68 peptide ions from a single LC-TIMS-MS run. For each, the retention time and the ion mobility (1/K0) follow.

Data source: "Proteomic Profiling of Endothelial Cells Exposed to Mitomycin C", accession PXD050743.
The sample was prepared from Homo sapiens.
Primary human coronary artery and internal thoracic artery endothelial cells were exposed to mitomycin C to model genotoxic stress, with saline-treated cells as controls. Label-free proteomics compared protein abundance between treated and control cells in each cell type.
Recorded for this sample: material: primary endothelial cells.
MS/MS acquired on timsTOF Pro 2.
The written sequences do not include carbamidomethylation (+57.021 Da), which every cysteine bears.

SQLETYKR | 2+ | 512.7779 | 7.3 min | 0.848
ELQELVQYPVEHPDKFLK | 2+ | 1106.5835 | 41.5 min | 1.183
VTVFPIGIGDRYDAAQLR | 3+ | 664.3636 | 47.2 min | 0.873
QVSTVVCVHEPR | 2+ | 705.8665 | 15.5 min | 1.004
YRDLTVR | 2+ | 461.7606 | 9.7 min | 0.821
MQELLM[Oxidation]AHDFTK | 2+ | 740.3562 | 25.8 min | 1.029
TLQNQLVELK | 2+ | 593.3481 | 28.9 min | 0.942
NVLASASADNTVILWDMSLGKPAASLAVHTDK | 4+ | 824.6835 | 56.0 min | 1.073
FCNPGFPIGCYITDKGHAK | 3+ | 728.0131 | 37.1 min | 0.954
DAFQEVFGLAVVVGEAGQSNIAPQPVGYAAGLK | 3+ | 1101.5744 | 63.0 min | 1.198
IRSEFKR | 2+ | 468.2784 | 6.3 min | 0.824
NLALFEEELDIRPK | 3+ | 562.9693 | 49.4 min | 0.837
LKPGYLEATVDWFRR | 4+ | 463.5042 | 45.8 min | 0.795
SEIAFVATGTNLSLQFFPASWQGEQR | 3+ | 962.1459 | 61.2 min | 1.111
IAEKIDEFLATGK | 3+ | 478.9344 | 33.1 min | 0.748
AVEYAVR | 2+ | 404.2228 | 23.8 min | 0.736
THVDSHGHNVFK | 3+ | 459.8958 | 6.8 min | 0.755
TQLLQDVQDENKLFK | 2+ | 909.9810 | 37.7 min | 1.169
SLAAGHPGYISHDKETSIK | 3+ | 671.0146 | 11.3 min | 0.932
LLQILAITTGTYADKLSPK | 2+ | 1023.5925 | 54.7 min | 1.306
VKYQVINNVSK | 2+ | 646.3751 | 13.7 min | 0.939
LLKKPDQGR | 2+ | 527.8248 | 6.0 min | 0.894
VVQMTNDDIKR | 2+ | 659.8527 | 10.7 min | 0.988
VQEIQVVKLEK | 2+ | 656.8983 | 22.9 min | 1.002
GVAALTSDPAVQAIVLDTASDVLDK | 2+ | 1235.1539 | 61.7 min | 1.321
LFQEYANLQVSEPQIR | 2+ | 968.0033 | 42.6 min | 1.134
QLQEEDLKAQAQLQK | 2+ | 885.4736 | 17.1 min | 1.160
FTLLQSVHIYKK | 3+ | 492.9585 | 32.6 min | 0.782
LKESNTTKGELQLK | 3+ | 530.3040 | 10.6 min | 0.859
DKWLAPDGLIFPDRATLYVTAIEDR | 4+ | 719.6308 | 58.7 min | 0.943
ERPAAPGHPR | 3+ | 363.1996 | 5.7 min | 0.738
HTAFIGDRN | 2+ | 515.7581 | 10.0 min | 0.846
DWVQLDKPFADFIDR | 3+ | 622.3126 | 57.1 min | 0.815
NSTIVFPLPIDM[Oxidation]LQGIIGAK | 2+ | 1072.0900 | 62.6 min | 1.200
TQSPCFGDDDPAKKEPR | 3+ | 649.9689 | 11.0 min | 0.837
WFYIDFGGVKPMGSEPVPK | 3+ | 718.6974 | 54.6 min | 0.907
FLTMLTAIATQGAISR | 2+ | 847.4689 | 56.8 min | 1.161
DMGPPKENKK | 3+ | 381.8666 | 5.9 min | 0.672
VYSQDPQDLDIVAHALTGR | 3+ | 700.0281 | 50.0 min | 0.966
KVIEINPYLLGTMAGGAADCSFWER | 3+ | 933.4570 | 58.4 min | 1.114
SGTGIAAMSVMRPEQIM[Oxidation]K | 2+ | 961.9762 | 31.2 min | 1.205
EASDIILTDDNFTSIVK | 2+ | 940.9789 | 51.5 min | 1.132
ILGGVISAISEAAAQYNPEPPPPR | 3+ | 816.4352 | 58.5 min | 0.994
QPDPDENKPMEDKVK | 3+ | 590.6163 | 8.2 min | 0.825
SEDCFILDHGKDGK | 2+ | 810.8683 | 15.9 min | 1.051
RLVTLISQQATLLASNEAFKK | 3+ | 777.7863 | 45.6 min | 1.008
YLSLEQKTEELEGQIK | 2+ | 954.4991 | 34.6 min | 1.166
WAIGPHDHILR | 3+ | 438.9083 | 23.5 min | 0.758
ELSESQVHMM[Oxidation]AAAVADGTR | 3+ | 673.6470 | 21.4 min | 0.886
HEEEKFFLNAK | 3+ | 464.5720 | 18.0 min | 0.759
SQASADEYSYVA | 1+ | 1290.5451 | 19.6 min | 1.541
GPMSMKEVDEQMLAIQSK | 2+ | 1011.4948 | 37.4 min | 1.175
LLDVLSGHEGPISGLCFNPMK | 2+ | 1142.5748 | 55.6 min | 1.286
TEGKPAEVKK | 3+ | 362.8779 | 2.7 min | 0.663
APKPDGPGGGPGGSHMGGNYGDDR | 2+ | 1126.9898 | 9.2 min | 1.168
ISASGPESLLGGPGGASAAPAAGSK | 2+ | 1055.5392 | 33.2 min | 1.156
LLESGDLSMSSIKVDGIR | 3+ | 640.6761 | 42.1 min | 0.916
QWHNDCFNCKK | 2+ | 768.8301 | 8.4 min | 0.995
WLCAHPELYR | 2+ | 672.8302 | 25.3 min | 0.985
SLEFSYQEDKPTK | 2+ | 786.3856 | 18.8 min | 1.062
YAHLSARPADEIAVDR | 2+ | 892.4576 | 18.4 min | 1.103
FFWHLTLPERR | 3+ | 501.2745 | 42.7 min | 0.788
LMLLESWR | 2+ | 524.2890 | 47.2 min | 0.856
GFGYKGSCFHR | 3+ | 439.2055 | 11.7 min | 0.729
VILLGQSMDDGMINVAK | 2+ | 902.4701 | 49.9 min | 1.120
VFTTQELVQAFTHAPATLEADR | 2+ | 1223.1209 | 59.5 min | 1.341
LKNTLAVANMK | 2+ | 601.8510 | 16.7 min | 0.942
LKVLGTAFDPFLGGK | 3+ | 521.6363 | 51.5 min | 0.778